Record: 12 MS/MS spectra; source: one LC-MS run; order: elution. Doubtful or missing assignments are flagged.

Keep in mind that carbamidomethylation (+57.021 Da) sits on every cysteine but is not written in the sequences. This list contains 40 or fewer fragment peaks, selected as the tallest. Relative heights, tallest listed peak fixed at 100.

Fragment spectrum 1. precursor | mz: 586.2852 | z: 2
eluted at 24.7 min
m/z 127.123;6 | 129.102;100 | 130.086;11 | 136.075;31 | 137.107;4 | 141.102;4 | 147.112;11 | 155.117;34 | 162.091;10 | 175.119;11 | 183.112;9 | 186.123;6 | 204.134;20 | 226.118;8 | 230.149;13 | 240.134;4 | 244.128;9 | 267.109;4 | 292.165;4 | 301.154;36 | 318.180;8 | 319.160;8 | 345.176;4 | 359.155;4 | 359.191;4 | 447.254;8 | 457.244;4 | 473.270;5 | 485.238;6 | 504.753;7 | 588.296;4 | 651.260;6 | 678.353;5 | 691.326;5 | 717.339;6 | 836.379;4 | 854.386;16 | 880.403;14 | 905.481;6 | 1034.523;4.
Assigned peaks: -
Leading candidate: no reliable match

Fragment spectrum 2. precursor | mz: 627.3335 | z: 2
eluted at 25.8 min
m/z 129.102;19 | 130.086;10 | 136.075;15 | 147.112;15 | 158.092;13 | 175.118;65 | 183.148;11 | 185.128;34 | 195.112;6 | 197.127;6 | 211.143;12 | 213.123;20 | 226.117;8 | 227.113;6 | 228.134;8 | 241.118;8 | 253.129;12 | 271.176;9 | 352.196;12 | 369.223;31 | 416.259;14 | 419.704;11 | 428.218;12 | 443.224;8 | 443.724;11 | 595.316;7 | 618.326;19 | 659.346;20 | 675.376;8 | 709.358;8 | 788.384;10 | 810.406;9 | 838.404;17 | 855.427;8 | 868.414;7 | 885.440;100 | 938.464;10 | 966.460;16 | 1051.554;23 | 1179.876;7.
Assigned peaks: {"y(1)-NH3": 158.092, "y(1)": 175.118, "a(2)": 185.128, "b(2)-H2O": 195.112, "b(2)": 213.123, "y(2)-NH3": 271.176, "b(3)-NH3": 352.196, "b(3)": 369.223, "y(3)": 416.259, "b(7) 2+": 419.704, "y(7) 2+": 443.224, "b(5)": 595.316, "p-H2O 2+": 618.326, "y(5)": 659.346, "b(6)": 709.358, "y(6)": 788.384, "a(7)": 810.406, "b(7)": 838.404, "y(7)-NH3": 868.414, "y(7)": 885.440, "a(8)": 938.464, "b(8)": 966.460}
Leading candidate: [Delta:H(2)C(2)]-VSRPENEQLR, probability 0.90
Monoisotopic mass: 1252.6524 Da
Species: Homo sapiens

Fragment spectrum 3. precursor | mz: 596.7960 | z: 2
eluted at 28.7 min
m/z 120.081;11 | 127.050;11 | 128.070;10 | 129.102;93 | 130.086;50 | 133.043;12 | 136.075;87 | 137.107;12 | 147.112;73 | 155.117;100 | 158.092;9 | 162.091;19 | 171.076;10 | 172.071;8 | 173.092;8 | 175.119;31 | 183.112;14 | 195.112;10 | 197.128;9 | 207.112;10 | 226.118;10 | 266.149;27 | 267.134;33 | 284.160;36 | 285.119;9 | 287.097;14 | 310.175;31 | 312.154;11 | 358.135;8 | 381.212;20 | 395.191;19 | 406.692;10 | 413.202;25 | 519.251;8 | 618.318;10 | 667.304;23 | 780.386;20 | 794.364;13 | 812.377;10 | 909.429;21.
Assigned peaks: {"a(1)": 128.070, "y(1)-H2O": 129.102, "y(1)-NH3": 130.086, "Y immonium": 136.075, "y(1)": 147.112, "int GN": 172.071, "b(2)-H2O": 266.149, "b(2)-NH3": 267.134, "b(2)": 284.160, "int GND": 287.097, "y(2)": 310.175, "int GNDA": 358.135, "y(3)": 381.212, "b(3)-H2O": 395.191, "b(7) 2+": 406.692, "b(3)": 413.202, "y(6)": 667.304, "y(7)": 780.386, "b(7)-H2O": 794.364, "b(7)": 812.377, "y(8)": 909.429}
Leading candidate: [Delta:H(2)C(2)]-EKELGNDAYK, probability 0.85
Monoisotopic mass: 1191.5772 Da
Species: Homo sapiens

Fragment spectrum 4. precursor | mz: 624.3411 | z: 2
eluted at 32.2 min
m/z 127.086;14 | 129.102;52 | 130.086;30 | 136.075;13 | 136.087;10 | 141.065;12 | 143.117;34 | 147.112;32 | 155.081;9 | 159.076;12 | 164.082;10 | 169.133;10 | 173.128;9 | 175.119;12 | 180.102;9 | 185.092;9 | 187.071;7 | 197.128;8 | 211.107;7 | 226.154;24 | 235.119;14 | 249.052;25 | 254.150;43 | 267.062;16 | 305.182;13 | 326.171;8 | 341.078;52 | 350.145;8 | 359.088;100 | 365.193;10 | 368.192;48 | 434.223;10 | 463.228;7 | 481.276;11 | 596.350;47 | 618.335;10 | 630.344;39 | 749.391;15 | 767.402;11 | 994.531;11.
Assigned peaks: {"y(1)-H2O": 129.102, "y(1)-NH3": 130.086, "y(1)": 147.112, "a(2)": 226.154, "b(2)": 254.150, "y(3)": 305.182, "int PVE": 326.171, "int NIH": 365.193, "b(3)": 368.192, "y(4)": 434.223, "int HPVE": 463.228, "b(4)": 481.276, "b(5)": 618.335, "y(6)": 630.344, "y(7)-H2O": 749.391, "y(7)": 767.402, "y(9)": 994.531}
Leading candidate: [Delta:H(2)C(2)]-VQNIHPVESAK, probability 0.90
Monoisotopic mass: 1246.6670 Da
Species: Homo sapiens

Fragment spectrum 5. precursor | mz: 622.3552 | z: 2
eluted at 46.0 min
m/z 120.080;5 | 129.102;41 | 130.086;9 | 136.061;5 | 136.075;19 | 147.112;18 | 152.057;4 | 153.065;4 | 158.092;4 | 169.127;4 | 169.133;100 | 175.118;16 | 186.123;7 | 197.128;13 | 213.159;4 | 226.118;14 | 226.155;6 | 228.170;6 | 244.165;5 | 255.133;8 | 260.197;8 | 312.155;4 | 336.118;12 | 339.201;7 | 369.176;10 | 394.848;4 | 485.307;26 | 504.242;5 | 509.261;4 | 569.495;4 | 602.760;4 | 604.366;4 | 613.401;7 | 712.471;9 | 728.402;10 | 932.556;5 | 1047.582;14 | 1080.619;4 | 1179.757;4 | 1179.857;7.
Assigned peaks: {"y(1)-H2O": 129.102, "y(1)-NH3": 130.086, "Y immonium": 136.075, "y(1)": 147.112, "a(2)": 169.133, "b(2)": 197.128, "int PQ": 226.118, "int KP": 226.155, "int VK": 228.170, "y(2)": 260.197, "b(3)": 312.155, "int DGY": 336.118, "int PQI": 339.201, "b(4)": 369.176, "y(4)": 485.307, "y(5)": 613.401, "y(6)": 712.471, "y(8)": 932.556, "y(9)": 1047.582}
Leading candidate: [Delta:H(2)C(2)]-AVDGYVKPQIK, probability 0.85
Monoisotopic mass: 1242.6972 Da

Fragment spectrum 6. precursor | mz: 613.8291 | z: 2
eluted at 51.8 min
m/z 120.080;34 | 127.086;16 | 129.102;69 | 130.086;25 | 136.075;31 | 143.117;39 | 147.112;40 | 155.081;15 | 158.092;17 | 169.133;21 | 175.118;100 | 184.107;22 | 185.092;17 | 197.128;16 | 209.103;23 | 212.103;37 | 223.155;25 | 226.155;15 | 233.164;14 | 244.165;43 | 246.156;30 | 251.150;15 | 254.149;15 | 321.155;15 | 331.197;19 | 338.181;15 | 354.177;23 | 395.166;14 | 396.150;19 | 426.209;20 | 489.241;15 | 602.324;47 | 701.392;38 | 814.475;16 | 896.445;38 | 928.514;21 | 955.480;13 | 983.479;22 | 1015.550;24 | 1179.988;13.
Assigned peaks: {"y(1)-NH3": 158.092, "y(1)": 175.118, "a(2)": 184.107, "b(2)": 212.103, "b(4)-H2O": 395.166, "b(4)-NH3": 396.150, "y(4)": 489.241, "y(5)": 602.324, "y(6)": 701.392, "y(7)": 814.475, "y(8)": 928.514, "y(9)": 1015.550}
Leading candidate: [Delta:H(2)C(2)]-ANSNLVLQADR, probability 0.80

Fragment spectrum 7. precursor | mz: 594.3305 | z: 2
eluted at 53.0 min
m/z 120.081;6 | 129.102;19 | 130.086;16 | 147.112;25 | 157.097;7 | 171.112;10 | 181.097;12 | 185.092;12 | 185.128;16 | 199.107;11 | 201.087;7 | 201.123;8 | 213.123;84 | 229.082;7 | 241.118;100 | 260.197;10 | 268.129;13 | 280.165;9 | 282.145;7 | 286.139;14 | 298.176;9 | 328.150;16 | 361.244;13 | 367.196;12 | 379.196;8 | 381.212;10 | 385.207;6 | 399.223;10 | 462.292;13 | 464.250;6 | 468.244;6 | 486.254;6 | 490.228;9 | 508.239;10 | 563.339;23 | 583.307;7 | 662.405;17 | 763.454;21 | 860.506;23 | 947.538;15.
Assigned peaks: {"y(1)-H2O": 129.102, "y(1)-NH3": 130.086, "y(1)": 147.112, "int SP-CO": 157.097, "int PT-CO": 171.112, "int PT-H2O": 181.097, "int SP": 185.092, "int PT": 199.107, "int TV": 201.123, "a(2)": 213.123, "b(2)": 241.118, "y(2)": 260.197, "int SPT-H2O": 268.129, "int PTV-H2O": 280.165, "int SPT": 286.139, "int PTV": 298.176, "b(3)": 328.150, "y(3)": 361.244, "int SPTV": 385.207, "int PTVT": 399.223, "y(4)": 462.292, "b(5)-H2O": 508.239, "y(5)": 563.339, "y(6)": 662.405, "y(7)": 763.454, "y(8)": 860.506, "y(9)": 947.538}
Leading candidate: [Delta:H(2)C(2)]-VDSPTVTTTLK, probability 0.85
Monoisotopic mass: 1186.6445 Da
Species: Homo sapiens

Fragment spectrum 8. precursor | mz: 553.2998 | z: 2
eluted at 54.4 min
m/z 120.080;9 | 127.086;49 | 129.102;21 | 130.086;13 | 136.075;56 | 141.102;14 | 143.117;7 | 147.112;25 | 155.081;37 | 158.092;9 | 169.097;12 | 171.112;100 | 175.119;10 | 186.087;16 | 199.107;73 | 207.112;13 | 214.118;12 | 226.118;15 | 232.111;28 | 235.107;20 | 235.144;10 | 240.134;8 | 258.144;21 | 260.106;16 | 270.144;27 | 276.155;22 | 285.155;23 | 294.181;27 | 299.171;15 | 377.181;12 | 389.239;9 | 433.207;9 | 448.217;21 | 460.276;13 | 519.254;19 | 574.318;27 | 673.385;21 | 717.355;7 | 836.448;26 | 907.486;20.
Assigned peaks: {"y(1)-H2O": 129.102, "y(1)-NH3": 130.086, "Y immonium": 136.075, "y(1)": 147.112, "int NA-CO": 158.092, "a(2)": 171.112, "int NA": 186.087, "b(2)": 199.107, "int AY-CO": 207.112, "int VN": 214.118, "int AY": 235.107, "y(2)-H2O": 258.144, "b(3)": 270.144, "y(2)": 276.155, "int VNA": 285.155, "int NAI": 299.171, "int YVN": 377.181, "y(3)": 389.239, "b(4)": 433.207, "int AYVN": 448.217, "y(4)": 460.276, "y(5)": 574.318, "y(6)": 673.385, "b(7)": 717.355, "y(7)": 836.448, "y(8)": 907.486}
Leading candidate: [Delta:H(2)C(2)]-TAAYVNAIEK, probability 0.80

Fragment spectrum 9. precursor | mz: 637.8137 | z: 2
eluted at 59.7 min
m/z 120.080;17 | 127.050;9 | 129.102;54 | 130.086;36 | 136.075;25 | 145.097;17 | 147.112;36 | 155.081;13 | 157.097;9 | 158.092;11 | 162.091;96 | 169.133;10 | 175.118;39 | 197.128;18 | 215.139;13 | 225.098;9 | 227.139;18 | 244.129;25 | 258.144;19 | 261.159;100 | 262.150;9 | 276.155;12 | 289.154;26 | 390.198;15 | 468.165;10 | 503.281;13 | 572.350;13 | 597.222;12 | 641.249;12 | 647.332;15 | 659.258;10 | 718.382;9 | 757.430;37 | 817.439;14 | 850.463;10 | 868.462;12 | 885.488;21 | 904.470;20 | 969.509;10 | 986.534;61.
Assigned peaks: {"F immonium": 120.080, "y(1)-H2O": 129.102, "y(1)-NH3": 130.086, "y(1)": 147.112, "y(2)-H2O": 258.144, "y(2)": 276.155, "y(3)": 390.198, "y(4)": 503.281, "b(5)-H2O": 641.249, "b(5)": 659.258, "y(7)": 850.463, "y(8)-H2O": 969.509}
Leading candidate: [Delta:H(2)C(2)]-TCHSFIINEK, probability 0.90
Monoisotopic mass: 1273.6125 Da

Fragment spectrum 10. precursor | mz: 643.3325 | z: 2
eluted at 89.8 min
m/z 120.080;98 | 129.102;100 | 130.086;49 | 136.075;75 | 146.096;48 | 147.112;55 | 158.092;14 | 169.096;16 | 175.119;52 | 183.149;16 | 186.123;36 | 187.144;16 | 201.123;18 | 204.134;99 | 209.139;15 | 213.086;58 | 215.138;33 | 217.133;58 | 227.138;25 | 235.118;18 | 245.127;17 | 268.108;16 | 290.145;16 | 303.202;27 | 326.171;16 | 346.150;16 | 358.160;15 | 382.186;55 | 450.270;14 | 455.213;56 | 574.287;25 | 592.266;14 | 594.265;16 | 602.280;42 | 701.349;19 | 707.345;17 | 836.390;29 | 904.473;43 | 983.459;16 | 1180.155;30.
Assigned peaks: {"F immonium": 120.080, "y(1)-H2O": 129.102, "y(1)-NH3": 130.086, "y(1)": 147.112, "y(2)-H2O": 186.123, "y(2)": 204.134, "int PD": 213.086, "a(2)": 217.133, "int HP": 235.118, "b(2)": 245.127, "y(3)": 303.202, "int PDL": 326.171, "int DLE": 358.160, "b(3)": 382.186, "y(4)": 450.270, "int PDLE": 455.213, "b(5)": 594.265, "int PDLEF": 602.280, "int PDLEFV": 701.349, "b(6)": 707.345, "b(7)": 836.390, "y(8)": 904.473, "b(8)": 983.459}
Leading candidate: [Delta:H(2)C(2)]-AFHPDLEFVGK, probability 0.85
Monoisotopic mass: 1284.6503 Da
Species: Homo sapiens

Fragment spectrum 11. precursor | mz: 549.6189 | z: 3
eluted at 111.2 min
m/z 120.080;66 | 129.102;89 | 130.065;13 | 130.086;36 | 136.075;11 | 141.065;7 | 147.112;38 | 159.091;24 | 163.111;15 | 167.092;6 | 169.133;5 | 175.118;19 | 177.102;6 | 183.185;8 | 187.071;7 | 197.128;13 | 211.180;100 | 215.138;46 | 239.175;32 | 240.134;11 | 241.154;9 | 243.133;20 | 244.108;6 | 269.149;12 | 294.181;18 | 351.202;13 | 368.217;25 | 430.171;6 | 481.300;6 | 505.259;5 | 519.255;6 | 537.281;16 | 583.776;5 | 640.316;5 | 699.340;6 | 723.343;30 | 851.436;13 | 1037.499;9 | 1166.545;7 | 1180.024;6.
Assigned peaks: {"F immonium": 120.080, "y(1)-H2O": 129.102, "y(1)-NH3": 130.086, "y(1)": 147.112, "W immonium": 159.091, "int EG": 187.071, "a(2)": 211.180, "int LE-CO": 215.138, "b(2)": 239.175, "int LE": 243.133, "int WG": 244.108, "y(2)": 294.181, "y(3)": 351.202, "b(3)": 368.217, "int GEWG": 430.171, "b(4)": 481.300, "y(9) 2+": 519.255, "y(4)": 537.281, "y(10) 2+": 583.776, "y(11) 2+": 640.316, "y(6)": 723.343, "y(7)": 851.436, "y(9)": 1037.499, "y(10)": 1166.545}
Leading candidate: [Delta:H(2)C(2)]-VLELEGEKGEWGFK, probability 0.90
Monoisotopic mass: 1645.8352 Da
Species: Homo sapiens

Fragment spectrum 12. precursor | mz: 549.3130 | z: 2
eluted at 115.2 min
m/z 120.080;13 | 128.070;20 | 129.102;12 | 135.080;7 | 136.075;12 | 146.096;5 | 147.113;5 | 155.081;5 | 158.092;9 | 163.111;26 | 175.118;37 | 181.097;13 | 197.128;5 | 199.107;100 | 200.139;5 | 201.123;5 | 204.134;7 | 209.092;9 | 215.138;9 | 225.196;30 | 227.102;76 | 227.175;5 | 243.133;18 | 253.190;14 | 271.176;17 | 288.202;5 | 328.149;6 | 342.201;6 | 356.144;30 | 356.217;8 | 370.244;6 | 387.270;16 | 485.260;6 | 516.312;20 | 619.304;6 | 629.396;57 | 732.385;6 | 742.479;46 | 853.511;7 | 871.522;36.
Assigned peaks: {"a(1)": 128.070, "y(1)-NH3": 158.092, "y(1)": 175.118, "a(2)": 199.107, "b(2)-H2O": 209.092, "int EI-CO": 215.138, "b(2)": 227.102, "int IL": 227.175, "int EI": 243.133, "y(2)-NH3": 271.176, "y(2)": 288.202, "a(3)": 328.149, "int LEV": 342.201, "b(3)": 356.144, "int EIL": 356.217, "y(3)-NH3": 370.244, "y(3)": 387.270, "int EILE": 485.260, "y(4)": 516.312, "y(5)": 629.396, "y(6)": 742.479, "y(7)-H2O": 853.511, "y(7)": 871.522}
Leading candidate: [Delta:H(2)C(2)]-EAEILEVLR, probability 0.90
Monoisotopic mass: 1096.6128 Da
Species: Homo sapiens

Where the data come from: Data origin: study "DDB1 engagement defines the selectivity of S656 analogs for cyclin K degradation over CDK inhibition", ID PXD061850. Sample from Homo sapiens. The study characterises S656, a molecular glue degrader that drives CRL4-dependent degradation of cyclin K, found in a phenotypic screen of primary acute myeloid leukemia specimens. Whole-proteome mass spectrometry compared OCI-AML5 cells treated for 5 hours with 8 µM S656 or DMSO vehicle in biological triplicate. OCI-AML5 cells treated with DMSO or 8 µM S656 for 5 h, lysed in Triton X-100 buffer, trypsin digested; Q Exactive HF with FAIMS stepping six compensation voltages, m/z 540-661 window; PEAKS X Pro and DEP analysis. The sample: strain: OCI-AML5; material: cells. The proteins were cleaved with trypsin. Instrument used: Q Exactive HF. Fragmentation used: HCD.